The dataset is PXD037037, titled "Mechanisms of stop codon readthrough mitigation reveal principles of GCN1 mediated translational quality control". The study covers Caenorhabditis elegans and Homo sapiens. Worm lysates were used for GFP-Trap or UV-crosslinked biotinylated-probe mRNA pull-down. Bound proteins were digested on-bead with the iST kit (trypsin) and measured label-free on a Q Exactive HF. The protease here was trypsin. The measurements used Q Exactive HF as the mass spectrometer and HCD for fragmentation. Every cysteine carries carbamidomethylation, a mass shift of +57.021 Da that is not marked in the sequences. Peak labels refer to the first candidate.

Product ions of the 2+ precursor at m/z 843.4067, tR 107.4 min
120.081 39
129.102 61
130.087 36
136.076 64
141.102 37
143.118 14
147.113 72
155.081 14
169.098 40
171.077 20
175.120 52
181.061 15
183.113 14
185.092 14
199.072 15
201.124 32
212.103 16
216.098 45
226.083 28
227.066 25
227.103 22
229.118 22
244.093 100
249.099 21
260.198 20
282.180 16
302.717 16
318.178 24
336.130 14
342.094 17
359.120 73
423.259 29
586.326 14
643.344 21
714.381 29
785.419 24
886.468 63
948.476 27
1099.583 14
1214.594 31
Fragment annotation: 129.102 [y1-H2O], 130.087 [y1-NH3], 136.076 [imm Y], 147.113 [y1], 183.113 [int VT-H2O], 201.124 [int VT], 216.098 [a2], 226.083 [b2-H2O], 227.066 [b2-NH3], 229.118 [int DI], 244.093 [b2], 260.198 [y2], 342.094 [b3-NH3], 359.120 [b3], 423.259 [y3], 586.326 [y4], 643.344 [y5], 714.381 [y6], 785.419 [y7], 886.468 [y8], 1099.583 [y10], 1214.594 [y11]
Assignment: NEDIDNVTAAGYYIK - 99%
PTMs: none
Theoretical neutral mass: 1684.7944 Da
Bond coverage: 12 of 14
Organism: Caenorhabditis elegans
Neutral mass: 1684.799 Da